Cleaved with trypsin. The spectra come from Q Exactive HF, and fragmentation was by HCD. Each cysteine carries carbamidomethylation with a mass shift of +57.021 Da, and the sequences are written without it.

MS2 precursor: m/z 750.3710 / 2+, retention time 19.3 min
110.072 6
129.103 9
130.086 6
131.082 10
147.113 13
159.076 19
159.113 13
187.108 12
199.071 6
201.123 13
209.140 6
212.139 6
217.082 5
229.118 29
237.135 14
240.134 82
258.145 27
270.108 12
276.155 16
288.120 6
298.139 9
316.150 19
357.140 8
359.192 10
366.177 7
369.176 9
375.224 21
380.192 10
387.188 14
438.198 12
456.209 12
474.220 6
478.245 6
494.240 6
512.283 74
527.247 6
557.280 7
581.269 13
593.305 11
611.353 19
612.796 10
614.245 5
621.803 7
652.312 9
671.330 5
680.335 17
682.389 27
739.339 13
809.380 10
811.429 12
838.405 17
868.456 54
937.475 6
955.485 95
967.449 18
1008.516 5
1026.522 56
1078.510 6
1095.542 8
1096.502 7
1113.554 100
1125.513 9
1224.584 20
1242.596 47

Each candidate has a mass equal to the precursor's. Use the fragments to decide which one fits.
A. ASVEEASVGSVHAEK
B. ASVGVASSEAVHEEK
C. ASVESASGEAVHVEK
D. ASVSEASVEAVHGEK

C (ASVESASGEAVHVEK). For the b and y ions, the match counts are 12 for A, 10 for B, 23 for C and 14 for D.

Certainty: 0.99
Fragment assignments: imm. H at 110.072, y1-18 at 129.103, y1-17 at 130.086, a2 at 131.082, y1 at 147.113, b2 at 159.076, int. SV-28 at 159.113, int. SV at 187.108, int. ES-18 at 199.071, int. VE-28 at 201.123, int. VH-28 at 209.140, int. ES at 217.082, int. VE at 229.118, int. VH at 237.135, b3-18 at 240.134, b3 at 258.145, int. ESA-18 at 270.108, y2 at 276.155, int. ESA at 288.120, int. SVE-18 at 298.139, int. SVE at 316.150, a4 at 359.192, int. HVE at 366.177, b4-18 at 369.176, y3 at 375.224, b4 at 387.188, b5-18 at 456.209, b5 at 474.220, y9(2+) at 478.245, y4 at 512.283, b6-18 at 527.247, y11(2+) at 557.280, y5 at 611.353, b13(2+) at 612.796, y12(2+) at 621.803, y13(2+) at 671.330, y6 at 682.389, y7 at 811.429, y8 at 868.456, y9-18 at 937.475, y9 at 955.485, y10-18 at 1008.516, y10 at 1026.522, y11-18 at 1095.542, y11 at 1113.554, b12 at 1125.513, b13 at 1224.584, y12 at 1242.596